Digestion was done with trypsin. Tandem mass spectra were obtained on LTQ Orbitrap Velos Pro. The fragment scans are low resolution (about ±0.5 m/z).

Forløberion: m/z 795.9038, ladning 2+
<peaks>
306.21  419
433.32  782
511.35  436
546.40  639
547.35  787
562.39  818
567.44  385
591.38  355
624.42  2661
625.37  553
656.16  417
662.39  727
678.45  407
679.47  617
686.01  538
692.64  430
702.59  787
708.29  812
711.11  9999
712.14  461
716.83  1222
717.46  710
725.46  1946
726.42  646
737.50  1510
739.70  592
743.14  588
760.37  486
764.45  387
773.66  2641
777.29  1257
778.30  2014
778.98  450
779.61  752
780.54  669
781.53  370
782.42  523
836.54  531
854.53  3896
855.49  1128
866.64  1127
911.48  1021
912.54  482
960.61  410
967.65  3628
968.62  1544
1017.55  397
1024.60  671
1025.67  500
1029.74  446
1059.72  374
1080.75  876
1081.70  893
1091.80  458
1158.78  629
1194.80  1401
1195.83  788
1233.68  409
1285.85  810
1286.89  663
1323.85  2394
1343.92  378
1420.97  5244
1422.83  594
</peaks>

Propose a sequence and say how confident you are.
[+57.0215]-IPENLIEYEGQTK
Estimated confidence: 0.90

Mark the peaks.
433.32 (y4), 562.39 (y5), 725.46 (y6), 854.53 (y7), 967.65 (y8), 1080.75 (y9), 1194.80 (y10), 1323.85 (y11), 1420.97 (y12), 711.11 (y12^2+), 511.35 (b4), 624.42 (b5), 737.50 (b6), 866.64 (b7), 1029.74 (b8), 1158.78 (b9), 1343.92 (b11), 836.54 (y7-H2O), 625.37 (b5 isotope), 726.42 (y6 isotope), 855.49 (y7 isotope), 968.62 (y8 isotope), 1195.83 (y10 isotope)

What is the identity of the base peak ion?
The m/z 711.11 peak is y12^2+, meaning the last 12 residues (PENLIEYEGQTK), charge 2+.

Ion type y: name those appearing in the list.
y4, y5, y6, y7, y8, y9, y10, y11 and y12.

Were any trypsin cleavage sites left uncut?
No site was missed.